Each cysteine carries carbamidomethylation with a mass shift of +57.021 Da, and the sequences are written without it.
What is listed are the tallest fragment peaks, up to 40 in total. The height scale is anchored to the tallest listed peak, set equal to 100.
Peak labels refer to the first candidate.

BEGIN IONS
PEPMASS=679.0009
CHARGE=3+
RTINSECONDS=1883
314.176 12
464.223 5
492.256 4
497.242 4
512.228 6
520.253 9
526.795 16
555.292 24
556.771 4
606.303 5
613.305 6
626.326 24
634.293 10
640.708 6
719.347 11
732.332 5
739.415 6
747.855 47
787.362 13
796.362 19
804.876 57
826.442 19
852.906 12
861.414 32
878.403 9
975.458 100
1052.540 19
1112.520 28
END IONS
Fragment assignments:
878.403	y8
975.458	y9 +P
1112.520	y10 +H
613.305	y11²⁺ +I
719.347	y13²⁺ +PD
747.855	y14²⁺ +G
804.876	y15²⁺ +N
861.414	y16²⁺ +I
314.176	b3 +EAI
732.332	y6-H2O
796.362	y15-NH3²⁺
852.906	y16-NH3²⁺
Top hit: EAIINGPDIHPGATHYSDK (near certain, 99%)
Precursor mass error: +0.1 ppm | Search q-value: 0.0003 | Precursor neutral mass: 2033.981 Da | Stretches of unproven order: E1-I3, P7-D8, G12-K19

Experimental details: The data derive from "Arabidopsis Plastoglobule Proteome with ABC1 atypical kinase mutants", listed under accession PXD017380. The sample comes from Arabidopsis thaliana. Recorded for this sample: strain: Col-0; time: 2.5 weeks growth; medium: soil, 16 hour photoperiod. For digestion, trypsin was used. Acquisition was done on Q Exactive.